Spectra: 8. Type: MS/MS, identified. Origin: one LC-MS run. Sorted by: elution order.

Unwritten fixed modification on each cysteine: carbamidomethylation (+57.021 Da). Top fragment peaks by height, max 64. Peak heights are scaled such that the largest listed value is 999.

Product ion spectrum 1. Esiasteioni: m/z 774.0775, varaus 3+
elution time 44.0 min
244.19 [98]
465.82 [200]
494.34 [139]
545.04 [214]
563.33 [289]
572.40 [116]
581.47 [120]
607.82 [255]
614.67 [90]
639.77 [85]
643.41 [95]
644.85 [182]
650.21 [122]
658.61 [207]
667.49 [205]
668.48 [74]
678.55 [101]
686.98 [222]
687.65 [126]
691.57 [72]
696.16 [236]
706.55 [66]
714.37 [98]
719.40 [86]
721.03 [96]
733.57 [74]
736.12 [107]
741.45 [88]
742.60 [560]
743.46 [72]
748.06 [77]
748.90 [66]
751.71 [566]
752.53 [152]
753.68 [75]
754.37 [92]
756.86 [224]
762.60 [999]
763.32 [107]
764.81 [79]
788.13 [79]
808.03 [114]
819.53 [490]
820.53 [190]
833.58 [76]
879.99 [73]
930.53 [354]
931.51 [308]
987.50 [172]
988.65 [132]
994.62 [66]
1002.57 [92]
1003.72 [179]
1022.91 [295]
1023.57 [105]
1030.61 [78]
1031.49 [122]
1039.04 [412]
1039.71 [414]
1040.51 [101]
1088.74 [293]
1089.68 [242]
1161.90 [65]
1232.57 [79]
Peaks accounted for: {"244.19": "y2", "563.33": "y5", "719.40": "y7", "833.58": "y8", "930.53": "y9", "465.82": "y9^2", "987.50": "y10", "494.34": "y10^2", "1088.74": "y11", "545.04": "y11^2", "751.71": "y16^2", "808.03": "y17^2", "1022.91": "y21^2", "706.55": "b6", "819.53": "b7", "581.47": "b11^2", "1232.57": "b12", "667.49": "b13^2", "696.16": "b14^2", "1003.72": "b20^2", "1039.04": "b21^2", "643.41": "y14-H2O^2", "742.60": "y16-H2O^2", "607.82": "b12-H2O^2", "658.61": "b13-H2O^2", "686.98": "b14-H2O^2", "994.62": "b20-H2O^2", "820.53": "b7 13C", "988.65": "y10 13C", "1089.68": "y11 13C"}
Assignment: KFTTEVIPTGSATGPNGVTFAPK
Estimated confidence: 99%
Share of listed intensity explained: 58%
Cleavages seen: 12 of 22
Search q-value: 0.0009
Order not fixed by the main ion series: K1-F2, T3-V6, P8-S11, G17-V18, T19-F20, P22-K23

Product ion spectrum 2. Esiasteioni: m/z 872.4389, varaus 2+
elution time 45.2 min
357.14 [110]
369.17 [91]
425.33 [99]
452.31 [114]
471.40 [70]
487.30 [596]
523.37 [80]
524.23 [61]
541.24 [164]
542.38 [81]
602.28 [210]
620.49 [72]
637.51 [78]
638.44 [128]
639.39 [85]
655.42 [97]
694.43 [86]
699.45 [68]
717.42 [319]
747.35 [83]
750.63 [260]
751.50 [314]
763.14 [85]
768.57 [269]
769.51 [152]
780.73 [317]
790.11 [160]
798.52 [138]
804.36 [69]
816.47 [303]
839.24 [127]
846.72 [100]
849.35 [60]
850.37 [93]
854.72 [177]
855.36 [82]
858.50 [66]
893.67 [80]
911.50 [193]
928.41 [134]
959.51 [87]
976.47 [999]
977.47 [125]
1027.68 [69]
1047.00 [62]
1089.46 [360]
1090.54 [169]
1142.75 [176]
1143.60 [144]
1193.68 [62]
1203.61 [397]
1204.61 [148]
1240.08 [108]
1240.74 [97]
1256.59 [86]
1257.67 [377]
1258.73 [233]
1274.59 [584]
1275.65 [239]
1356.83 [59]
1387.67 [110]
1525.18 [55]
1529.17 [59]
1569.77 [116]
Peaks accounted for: {"487.30": "y4", "717.42": "y6", "816.47": "y7", "976.47": "y8", "1089.46": "y9", "1203.61": "y10", "1274.59": "y11", "1387.67": "y12", "694.43": "y12^2", "780.73": "y14^2", "357.14": "b4", "541.24": "b6", "655.42": "b7", "768.57": "b8", "928.41": "b9", "1027.68": "b10", "1142.75": "b11", "1257.67": "b12", "1569.77": "b15", "699.45": "y6-H2O", "798.52": "y7-H2O", "959.51": "y8-NH3", "1256.59": "y11-H2O", "452.31": "b5-H2O", "523.37": "b6-H2O", "637.51": "b7-H2O", "638.44": "b7-NH3", "751.50": "b8-NH3", "911.50": "b9-NH3", "602.28": "y5 or y10^2", "769.51": "b8 13C", "977.47": "y8 13C", "1090.54": "y9 13C", "1143.60": "b11 13C", "1204.61": "y10 13C", "1258.73": "b12 13C", "1275.65": "y11 13C"}
Assignment: ALTAIANLCVDDPTNR
Estimated confidence: 99%
Share of listed intensity explained: 77%
Cleavages seen: 11 of 15
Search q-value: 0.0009
Order not fixed by the main ion series: A1-L2, T3-A4, P13-N15

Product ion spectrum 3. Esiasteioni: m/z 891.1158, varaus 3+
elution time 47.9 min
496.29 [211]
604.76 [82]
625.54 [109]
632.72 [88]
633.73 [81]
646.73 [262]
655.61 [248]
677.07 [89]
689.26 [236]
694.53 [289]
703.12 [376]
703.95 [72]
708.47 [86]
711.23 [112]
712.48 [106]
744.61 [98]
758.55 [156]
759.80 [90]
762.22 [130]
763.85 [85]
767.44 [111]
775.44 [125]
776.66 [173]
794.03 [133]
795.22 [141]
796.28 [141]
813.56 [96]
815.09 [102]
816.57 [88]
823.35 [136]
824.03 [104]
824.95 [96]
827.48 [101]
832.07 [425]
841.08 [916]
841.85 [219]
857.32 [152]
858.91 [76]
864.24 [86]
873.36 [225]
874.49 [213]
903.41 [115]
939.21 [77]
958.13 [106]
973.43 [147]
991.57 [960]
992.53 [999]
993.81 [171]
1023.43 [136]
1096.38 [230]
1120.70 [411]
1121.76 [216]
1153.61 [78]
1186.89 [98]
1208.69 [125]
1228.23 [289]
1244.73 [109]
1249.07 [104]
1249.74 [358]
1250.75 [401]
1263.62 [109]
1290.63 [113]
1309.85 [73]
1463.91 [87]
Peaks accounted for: {"708.47": "y6", "991.57": "y9", "1120.70": "y10", "1249.74": "y11", "625.54": "y11^2", "1463.91": "y13", "758.55": "b6", "1208.69": "b10", "1309.85": "b11", "655.61": "b11^2", "776.66": "b13^2", "841.08": "b14^2", "939.21": "b16^2", "827.48": "b7-H2O", "703.12": "b12-H2O^2", "832.07": "b14-H2O^2 or y15^2", "1121.76": "y10 13C"}
Assignment: ARLECQSYSLTIEEPVSVEYVAK
Estimated confidence: 90%
Share of listed intensity explained: 40%
Cleavages seen: 8 of 22
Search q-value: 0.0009
Order not fixed by the main ion series: A1-Q6, S7-L10, P15-V16, V18-K23

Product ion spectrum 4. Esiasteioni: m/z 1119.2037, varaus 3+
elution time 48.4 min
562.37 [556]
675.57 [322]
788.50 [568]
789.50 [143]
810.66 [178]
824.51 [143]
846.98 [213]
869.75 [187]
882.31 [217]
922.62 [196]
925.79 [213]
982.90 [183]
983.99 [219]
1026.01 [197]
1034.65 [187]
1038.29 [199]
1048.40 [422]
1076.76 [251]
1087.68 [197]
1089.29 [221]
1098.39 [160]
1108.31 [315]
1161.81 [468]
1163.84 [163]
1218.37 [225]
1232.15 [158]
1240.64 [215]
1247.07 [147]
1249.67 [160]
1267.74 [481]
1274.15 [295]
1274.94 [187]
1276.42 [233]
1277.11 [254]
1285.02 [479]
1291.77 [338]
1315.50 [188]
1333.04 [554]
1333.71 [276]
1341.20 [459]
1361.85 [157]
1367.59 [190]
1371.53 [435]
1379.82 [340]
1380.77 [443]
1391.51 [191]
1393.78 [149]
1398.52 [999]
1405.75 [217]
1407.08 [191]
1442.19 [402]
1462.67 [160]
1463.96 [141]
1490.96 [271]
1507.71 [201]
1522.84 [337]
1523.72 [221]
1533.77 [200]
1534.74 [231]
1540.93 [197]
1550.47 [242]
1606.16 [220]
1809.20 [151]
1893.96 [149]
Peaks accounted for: {"562.37": "y5", "675.57": "y6", "788.50": "y7", "1161.81": "y11", "1893.96": "y19", "1274.15": "y24^2", "1379.82": "y26^2", "922.62": "b8", "1405.75": "b11", "1462.67": "b12", "1533.77": "b13", "925.79": "b17^2", "982.90": "b18^2", "1098.39": "b20^2", "1285.02": "b24^2", "1341.20": "b25^2", "1089.29": "b20-H2O^2", "1534.74": "b13 13C"}
Assignment: IHYIAPNIYCCGAGTSADTENSTALISSQLK
Estimated confidence: 90%
Share of listed intensity explained: 31%
Cleavages seen: 12 of 30
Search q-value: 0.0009
Order not fixed by the main ion series: I1-A5, P6-N7, Y9-C11, G14-A17, T19-E20, N21-A24, S27-K31

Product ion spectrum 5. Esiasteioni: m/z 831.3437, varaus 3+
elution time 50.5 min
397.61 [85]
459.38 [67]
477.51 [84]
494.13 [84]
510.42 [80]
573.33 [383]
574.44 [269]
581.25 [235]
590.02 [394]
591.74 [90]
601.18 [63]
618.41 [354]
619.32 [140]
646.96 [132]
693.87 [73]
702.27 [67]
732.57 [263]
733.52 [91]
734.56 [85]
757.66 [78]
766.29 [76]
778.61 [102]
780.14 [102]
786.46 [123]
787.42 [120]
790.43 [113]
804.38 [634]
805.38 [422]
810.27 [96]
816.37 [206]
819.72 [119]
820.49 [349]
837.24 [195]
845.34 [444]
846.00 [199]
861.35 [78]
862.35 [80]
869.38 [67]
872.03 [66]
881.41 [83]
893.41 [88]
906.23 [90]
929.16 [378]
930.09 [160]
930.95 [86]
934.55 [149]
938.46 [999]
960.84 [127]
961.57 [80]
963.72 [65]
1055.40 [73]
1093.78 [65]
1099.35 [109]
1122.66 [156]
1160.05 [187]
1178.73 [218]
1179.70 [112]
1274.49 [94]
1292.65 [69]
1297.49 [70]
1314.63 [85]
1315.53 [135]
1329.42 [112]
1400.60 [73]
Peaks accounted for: {"573.33": "y4", "820.49": "y6", "934.55": "y7", "1178.73": "y9", "590.02": "y9^2", "1292.65": "y10", "646.96": "y10^2", "816.37": "y13^2", "845.34": "y14^2", "618.41": "b6", "804.38": "b7", "861.35": "b8", "1314.63": "b12", "780.14": "b14^2", "837.24": "b15^2", "960.84": "b17^2", "459.38": "y3-NH3", "929.16": "y15-H2O^2", "786.46": "b7-H2O", "619.32": "b6 13C", "805.38": "b7 13C", "1179.70": "y9 13C"}
Assignment: CEDGGVWGPNQNPFNSCPDWR
Estimated confidence: 90%
Share of listed intensity explained: 49%
Cleavages seen: 8 of 20
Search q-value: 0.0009
Order not fixed by the main ion series: C1-V6, P9-Q11, P13-F14, S16-C17, P18-R21

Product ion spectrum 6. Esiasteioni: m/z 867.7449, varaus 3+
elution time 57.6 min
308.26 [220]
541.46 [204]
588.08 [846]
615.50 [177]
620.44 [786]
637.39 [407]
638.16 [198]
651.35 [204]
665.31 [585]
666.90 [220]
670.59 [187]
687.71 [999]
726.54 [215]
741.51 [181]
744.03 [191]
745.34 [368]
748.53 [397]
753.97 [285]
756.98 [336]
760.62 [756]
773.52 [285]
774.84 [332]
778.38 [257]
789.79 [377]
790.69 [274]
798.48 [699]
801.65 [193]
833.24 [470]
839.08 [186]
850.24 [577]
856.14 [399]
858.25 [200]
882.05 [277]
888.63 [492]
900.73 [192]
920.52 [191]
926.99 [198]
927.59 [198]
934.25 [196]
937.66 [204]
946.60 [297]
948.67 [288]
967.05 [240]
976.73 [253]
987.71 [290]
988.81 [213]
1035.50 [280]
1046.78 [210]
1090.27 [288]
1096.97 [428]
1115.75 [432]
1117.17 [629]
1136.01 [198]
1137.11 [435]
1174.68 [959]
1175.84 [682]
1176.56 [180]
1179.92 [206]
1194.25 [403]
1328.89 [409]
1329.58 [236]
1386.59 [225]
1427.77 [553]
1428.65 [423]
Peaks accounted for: {"687.71": "y6", "1174.68": "y10", "588.08": "y10^2", "637.39": "y11^2", "760.62": "y13^2", "882.05": "y15^2", "1090.27": "y19^2", "651.35": "b5", "1328.89": "b11", "1427.77": "b12", "1179.92": "b20^2", "541.46": "y5-H2O", "670.59": "y6-NH3", "1175.84": "y10 13C", "1428.65": "b12 13C"}
Assignment: DFCEVSTQDFVVPVYQQLDSPK
Estimated confidence: 90%
Share of listed intensity explained: 33%
Cleavages seen: 8 of 21
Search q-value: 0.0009
Order not fixed by the main ion series: D1-C3, E4-V5, S6-T7, Q8-D9, F10-V11, P13-Q16, Q17-S20, P21-K22

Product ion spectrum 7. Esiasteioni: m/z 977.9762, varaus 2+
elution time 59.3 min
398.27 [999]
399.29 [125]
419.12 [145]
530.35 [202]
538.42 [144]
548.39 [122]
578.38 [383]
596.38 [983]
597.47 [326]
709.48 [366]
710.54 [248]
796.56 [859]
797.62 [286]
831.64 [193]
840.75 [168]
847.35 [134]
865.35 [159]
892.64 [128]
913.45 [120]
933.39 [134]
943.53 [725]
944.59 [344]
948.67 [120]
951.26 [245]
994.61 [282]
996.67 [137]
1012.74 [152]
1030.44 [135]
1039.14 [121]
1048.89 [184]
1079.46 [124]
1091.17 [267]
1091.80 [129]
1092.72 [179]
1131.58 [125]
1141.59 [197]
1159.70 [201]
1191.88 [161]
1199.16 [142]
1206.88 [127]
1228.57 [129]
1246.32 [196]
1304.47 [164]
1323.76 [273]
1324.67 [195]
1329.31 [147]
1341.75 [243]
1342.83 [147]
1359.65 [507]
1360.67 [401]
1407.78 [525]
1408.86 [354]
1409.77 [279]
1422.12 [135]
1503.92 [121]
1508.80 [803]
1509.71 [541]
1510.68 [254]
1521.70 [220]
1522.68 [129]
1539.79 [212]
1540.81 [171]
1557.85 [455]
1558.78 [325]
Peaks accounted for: {"398.27": "y4", "596.38": "y6", "709.48": "y7", "796.56": "y8", "943.53": "y9", "1407.78": "y13", "1508.80": "y14", "913.45": "y17^2", "548.39": "b5", "865.35": "b8", "1359.65": "b12", "1557.85": "b14", "578.38": "y6-H2O", "530.35": "b5-H2O", "847.35": "b8-H2O", "1141.59": "b10-H2O", "1228.57": "b11-H2O", "1539.79": "b14-H2O", "1131.58": "a10", "399.29": "y4 13C", "597.47": "y6 13C", "797.62": "y8 13C", "944.59": "y9 13C", "1360.67": "b12 13C", "1408.86": "y13 13C", "1509.71": "y14 13C", "1540.81": "b14-H2O 13C", "1558.78": "b14 13C"}
Assignment: EFGITSDDFFSLPTPPGK
Estimated confidence: 99%
Share of listed intensity explained: 63%
Cleavages seen: 9 of 17
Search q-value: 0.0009
Order not fixed by the main ion series: F2-I4, S6-D8, P13-T14, P15-K18

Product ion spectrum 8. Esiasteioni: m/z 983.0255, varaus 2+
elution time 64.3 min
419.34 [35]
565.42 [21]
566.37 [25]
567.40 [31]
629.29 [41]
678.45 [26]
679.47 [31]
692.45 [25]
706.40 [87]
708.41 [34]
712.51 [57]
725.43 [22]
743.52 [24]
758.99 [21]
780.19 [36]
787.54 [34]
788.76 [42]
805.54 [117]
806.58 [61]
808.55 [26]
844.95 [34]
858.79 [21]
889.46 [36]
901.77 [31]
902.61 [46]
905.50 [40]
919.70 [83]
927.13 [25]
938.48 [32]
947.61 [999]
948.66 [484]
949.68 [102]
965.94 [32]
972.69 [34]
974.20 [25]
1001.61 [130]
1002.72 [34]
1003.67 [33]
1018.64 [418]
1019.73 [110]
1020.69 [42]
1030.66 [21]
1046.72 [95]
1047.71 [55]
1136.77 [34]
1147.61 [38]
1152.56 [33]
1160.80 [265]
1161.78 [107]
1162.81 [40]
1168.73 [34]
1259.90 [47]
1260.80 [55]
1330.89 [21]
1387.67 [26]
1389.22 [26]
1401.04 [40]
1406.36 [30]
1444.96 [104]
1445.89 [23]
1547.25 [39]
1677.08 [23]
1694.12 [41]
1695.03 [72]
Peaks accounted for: {"419.34": "y3", "566.37": "y4", "679.47": "y5", "947.61": "y8", "1046.72": "y9", "1160.80": "y10", "1259.90": "y11", "1330.89": "y12", "1444.96": "y14", "706.40": "b7", "805.54": "b8", "919.70": "b9", "1018.64": "b10", "1694.12": "b16", "787.54": "b8-H2O", "902.61": "b9-NH3", "1001.61": "b10-NH3", "1677.08": "b16-NH3", "678.45": "a7", "974.20": "precursor-H2O^2", "806.58": "b8 13C", "948.66": "y8 13C", "1002.72": "b10-NH3 13C", "1019.73": "b10 13C", "1047.71": "y9 13C", "1161.78": "y10 13C", "1445.89": "y14 13C"}
Assignment: IYIMGGAVNVPGNLFFPR
Estimated confidence: 99%
Share of listed intensity explained: 73%
Cleavages seen: 10 of 17
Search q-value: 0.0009
Order not fixed by the main ion series: I1-M4, P11-N13, P17-R18

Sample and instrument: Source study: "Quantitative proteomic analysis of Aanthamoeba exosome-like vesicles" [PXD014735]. Biological source: Acanthamoeba castellanii. EVs isolated from cell-free PYG culture medium by centrifugation and exosome isolation reagent; 10 µg protein reduced, alkylated, trypsin digested in solution, desalted; nanoLC-LTQ-Orbitrap, CID, label-free. Recorded for this sample: strain: ATCC 30010; material: extracellular vesicles from culture supernatant; medium: PYG medium (proteose peptone yeast extract glucose); extract: exosome-like vesicle protein, trypsin digest, desalted. Digestion was done with trypsin. MS instrument: LTQ Orbitrap | fragmentation: CID. Fragment masses are of low resolution, good to about 0.5 m/z.